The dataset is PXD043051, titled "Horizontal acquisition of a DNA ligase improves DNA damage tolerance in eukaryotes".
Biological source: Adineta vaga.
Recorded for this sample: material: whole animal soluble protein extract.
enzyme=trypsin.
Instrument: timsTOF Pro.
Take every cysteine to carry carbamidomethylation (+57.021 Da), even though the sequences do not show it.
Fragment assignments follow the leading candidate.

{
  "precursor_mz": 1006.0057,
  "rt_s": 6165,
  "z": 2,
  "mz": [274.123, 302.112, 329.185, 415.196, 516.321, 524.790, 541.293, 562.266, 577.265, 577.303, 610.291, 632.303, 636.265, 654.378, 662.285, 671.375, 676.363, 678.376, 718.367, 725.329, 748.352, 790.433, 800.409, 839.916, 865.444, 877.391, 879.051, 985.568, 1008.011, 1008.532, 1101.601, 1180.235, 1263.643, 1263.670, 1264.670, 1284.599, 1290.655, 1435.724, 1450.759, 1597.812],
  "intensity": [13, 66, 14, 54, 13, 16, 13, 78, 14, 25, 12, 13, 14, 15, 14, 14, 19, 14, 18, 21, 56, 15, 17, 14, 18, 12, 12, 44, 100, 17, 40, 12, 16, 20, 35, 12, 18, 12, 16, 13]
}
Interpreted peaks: a2 at 274.12; b2 at 302.11; b3 at 415.20; b4 at 562.27; y5 at 577.30; int. PLVVFD at 671.38; y6 at 676.36; b5 at 748.35; y9 at 985.57; y11 at 1263.67
Proposed peptide: DWLFWYDPLVVFDPAK
Confidence in the match: fairly confident
Next best: none
Chemical formula: C102H135N19O24 | Calculated mass: 2009.9927 Da | Mass error: +2.0 ppm